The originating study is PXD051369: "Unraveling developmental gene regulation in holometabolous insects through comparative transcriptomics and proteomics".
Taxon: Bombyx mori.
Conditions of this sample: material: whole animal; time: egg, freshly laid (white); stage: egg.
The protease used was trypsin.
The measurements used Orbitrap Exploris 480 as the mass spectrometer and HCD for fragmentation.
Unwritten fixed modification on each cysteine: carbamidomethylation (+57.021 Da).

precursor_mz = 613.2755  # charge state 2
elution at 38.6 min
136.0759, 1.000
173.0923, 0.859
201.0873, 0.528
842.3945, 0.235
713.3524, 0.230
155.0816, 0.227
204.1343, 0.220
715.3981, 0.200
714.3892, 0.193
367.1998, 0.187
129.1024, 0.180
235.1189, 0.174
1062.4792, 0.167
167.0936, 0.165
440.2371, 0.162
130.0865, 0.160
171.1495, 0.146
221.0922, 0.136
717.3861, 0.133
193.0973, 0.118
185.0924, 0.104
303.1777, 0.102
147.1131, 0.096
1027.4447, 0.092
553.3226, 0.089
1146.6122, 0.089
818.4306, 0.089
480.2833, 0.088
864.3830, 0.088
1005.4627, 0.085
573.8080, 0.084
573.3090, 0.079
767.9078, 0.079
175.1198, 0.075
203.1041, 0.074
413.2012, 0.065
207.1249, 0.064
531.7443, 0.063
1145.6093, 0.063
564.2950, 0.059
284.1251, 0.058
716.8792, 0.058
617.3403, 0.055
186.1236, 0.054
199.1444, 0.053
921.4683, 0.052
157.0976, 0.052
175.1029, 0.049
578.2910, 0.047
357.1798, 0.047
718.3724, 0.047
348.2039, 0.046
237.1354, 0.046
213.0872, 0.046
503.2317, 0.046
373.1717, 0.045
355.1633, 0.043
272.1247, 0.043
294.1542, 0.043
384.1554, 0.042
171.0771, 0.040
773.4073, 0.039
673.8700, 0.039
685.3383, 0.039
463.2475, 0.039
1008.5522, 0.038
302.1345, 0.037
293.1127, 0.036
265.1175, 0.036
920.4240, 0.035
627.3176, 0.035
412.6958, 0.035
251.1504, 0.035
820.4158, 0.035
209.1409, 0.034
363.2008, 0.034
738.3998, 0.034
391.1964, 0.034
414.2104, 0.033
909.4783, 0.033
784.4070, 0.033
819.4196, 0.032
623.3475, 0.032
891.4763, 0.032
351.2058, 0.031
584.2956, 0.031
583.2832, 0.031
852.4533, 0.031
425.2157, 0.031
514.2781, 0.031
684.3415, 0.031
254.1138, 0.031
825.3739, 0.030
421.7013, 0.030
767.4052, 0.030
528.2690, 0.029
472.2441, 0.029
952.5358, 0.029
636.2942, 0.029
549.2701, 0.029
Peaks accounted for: 175.1198 (y(1) +R), 303.1777 (y(2) +Q), 440.2371 (y(3) +H), 553.3226 (y(4) +L), 713.3524 (y(5) +C), 357.1798 (y(5)²⁺), 842.3945 (y(6) +E), 421.7013 (y(6)²⁺), 1005.4627 (y(7) +Y), 503.2317 (y(7)²⁺), 1062.4792 (y(8) +G), 531.7443 (y(8)²⁺), 221.0922 (b(2) +YG), 384.1554 (b(3) +Y), 825.3739 (y(6)-NH3), 412.6958 (y(6)-H2O²⁺), 193.0973 (a(2)), 136.0759 (imm Y)
Interpretation: YGYECLHQR
Chance of being right: 99%
Mods: only the fixed ones; Calculated monoisotopic mass: 1224.5346 Da; Precursor mass error: +1.5 ppm; Matched intensity: 29%; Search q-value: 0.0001; Protein: Nucleoporin Nup133/Nup155-like N-terminal domain-containing protein (A0A8R2R3M0); Position in protein: 1072-1080; Residues the ladder does not order: none